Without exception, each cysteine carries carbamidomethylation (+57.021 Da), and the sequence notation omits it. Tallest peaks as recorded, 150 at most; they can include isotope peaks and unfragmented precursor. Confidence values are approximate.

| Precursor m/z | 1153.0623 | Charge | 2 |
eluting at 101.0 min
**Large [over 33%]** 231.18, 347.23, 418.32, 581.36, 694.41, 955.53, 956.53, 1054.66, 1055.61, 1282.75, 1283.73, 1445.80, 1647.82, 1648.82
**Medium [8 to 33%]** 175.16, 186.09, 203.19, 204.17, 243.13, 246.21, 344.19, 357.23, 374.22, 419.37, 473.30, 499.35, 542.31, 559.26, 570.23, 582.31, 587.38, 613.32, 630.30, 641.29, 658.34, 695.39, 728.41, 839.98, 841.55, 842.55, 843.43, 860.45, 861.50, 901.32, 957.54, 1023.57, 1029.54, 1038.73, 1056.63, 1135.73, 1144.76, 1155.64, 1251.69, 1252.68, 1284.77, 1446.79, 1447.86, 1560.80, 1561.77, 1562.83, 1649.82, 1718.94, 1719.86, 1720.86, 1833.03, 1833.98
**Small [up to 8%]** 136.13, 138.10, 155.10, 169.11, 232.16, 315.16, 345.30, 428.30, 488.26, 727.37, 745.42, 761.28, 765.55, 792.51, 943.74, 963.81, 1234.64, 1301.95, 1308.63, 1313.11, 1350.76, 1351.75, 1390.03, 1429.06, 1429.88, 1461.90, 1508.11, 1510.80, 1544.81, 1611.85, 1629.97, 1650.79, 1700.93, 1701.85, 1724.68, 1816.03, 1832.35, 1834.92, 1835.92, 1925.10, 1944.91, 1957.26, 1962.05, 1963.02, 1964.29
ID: VMLENASDYEVVNFLYATAR
Match probability: 0.99
Explained intensity: 77%; Bonds covered: 17 of 19; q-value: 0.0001; Order not shown by the fragments: V1-M2, E10-V11
Matched peaks:
136.13  immonium Y
175.16  y1+
203.19  a2+
231.18  b2+
246.21  y2+
344.19  b3+
347.23  y3+
418.32  y4+
419.37  y4+ isotope
473.30  b4+
559.26  a5+
570.23  b5-NH3+
581.36  y5+
582.31  y5+ isotope
587.38  b5+
630.30  a6+
641.29  b6-NH3+
658.34  b6+
694.41  y6+
695.39  y6+ isotope
727.37  b7-H2O+
728.41  b7-NH3+
745.42  b7+
841.55  y7+
842.55  y7+ isotope
860.45  b8+
861.50  b8+ isotope
955.53  y8+
956.53  y8+ isotope
1023.57  b9+
1054.66  y9+
1055.61  y9+ isotope
1135.73  y10-H2O+
1234.64  b11-NH3+
1251.69  b11+
1252.68  b11+ isotope
1282.75  y11+
1283.73  y11+ isotope
1350.76  b12+
1351.75  b12+ isotope
1445.80  y12+
1446.79  y12+ isotope
1560.80  y13+
1561.77  y13+ isotope
1611.85  b14+
1629.97  y14-H2O+
1647.82  y14+
1648.82  y14+ isotope
1700.93  y15-H2O+
1718.94  y15+
1719.86  y15+ isotope
1833.03  y16+
1833.98  y16+ isotope
1944.91  y17-NH3+

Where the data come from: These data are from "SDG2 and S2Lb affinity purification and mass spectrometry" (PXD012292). Organism of origin: Arabidopsis thaliana. Proteolysis: trypsin. Recorded on Orbitrap Fusion. The fragment scans are low resolution (about ±0.5 m/z).